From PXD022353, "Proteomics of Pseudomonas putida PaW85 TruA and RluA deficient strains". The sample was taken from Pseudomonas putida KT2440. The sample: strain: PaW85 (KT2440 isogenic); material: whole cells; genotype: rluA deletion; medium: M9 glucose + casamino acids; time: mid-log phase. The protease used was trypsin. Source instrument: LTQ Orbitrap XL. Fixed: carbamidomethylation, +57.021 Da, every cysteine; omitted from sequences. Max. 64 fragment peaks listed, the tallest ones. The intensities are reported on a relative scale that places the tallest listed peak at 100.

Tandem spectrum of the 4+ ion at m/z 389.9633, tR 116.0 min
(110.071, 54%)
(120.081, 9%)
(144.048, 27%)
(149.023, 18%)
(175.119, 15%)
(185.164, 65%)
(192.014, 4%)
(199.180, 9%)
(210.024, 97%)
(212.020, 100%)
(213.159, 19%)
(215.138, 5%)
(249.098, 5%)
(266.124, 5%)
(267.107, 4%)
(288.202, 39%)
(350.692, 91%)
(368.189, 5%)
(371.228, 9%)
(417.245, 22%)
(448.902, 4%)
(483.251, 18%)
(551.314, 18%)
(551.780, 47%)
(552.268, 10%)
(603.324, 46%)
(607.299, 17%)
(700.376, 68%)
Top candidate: IVLEHGAHPWELR
Match confidence: 0.99
Formula: C72H109N21O18; Calculated mass: 1555.8259 Da; Error: -1.2 ppm; Bond coverage: 8 of 12; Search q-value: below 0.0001; Order taken from the database: I1-V2, L3-E4, G6-H8
Labelled peaks: imm H at 110.071 | y1 at 175.119 | a2 at 185.164 | b2 at 213.159 | EH-H2O internal at 249.098 | HGA internal at 266.124 | EH internal at 267.107 | y2 at 288.202 | y5^2 at 350.692 | y9^3 at 368.189 | y3 at 417.245 | y11^3 at 448.902 | y8^2 at 483.251 | y9^2 at 551.780 | y4 at 603.324 | y10-H2O^2 at 607.299 | y5 at 700.376